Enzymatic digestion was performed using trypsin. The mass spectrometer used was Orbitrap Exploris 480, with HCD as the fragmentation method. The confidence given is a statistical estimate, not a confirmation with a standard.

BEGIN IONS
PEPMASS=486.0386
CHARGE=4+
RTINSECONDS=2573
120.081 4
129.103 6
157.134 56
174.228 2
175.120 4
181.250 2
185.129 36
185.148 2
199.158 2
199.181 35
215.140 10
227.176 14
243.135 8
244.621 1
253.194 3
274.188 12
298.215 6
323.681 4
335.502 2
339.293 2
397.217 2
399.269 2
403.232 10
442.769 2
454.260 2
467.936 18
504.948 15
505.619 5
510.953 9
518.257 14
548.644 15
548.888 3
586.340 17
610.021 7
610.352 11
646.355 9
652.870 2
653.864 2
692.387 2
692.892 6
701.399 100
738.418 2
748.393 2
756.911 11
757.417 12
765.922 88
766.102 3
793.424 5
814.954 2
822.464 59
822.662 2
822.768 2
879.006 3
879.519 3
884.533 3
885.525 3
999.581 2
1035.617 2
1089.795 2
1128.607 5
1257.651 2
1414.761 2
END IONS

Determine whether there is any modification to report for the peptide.
Nope.

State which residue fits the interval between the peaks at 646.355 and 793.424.
A residue mass of 147.068, that of phenylalanine (F), matches the observed gap of 147.069.

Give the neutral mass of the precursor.
Result 1940.125 Da; calc: (m/z − 1.00728) × 4.

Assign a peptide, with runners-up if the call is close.
LALIEPLRELFKDEVR
How sure: confident, 99%

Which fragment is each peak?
{"Imm-F": 120.081, "a2": 157.134, "y1": 175.120, "b2": 185.129, "LI-CO internal": 199.181, "IE-CO internal": 215.140, "LI internal": 227.176, "IE internal": 243.135, "y2": 274.188, "b3": 298.215, "y5++": 323.681, "y6++": 397.217, "y3": 403.232, "y11+++": 467.936, "y12+++": 510.953, "y4": 518.257, "y13+++": 548.644, "y14+++": 586.340, "y15+++": 610.021, "y15+++ 13C": 610.352, "y5": 646.355, "y10++": 652.870, "y11-H2O++": 692.387, "y11-NH3++": 692.892, "y11++": 701.399, "y12-H2O++": 756.911, "y12-H2O++ 13C": 757.417, "y12++": 765.922, "y6": 793.424, "y13++": 822.464, "y14++": 879.006, "b9": 1035.617}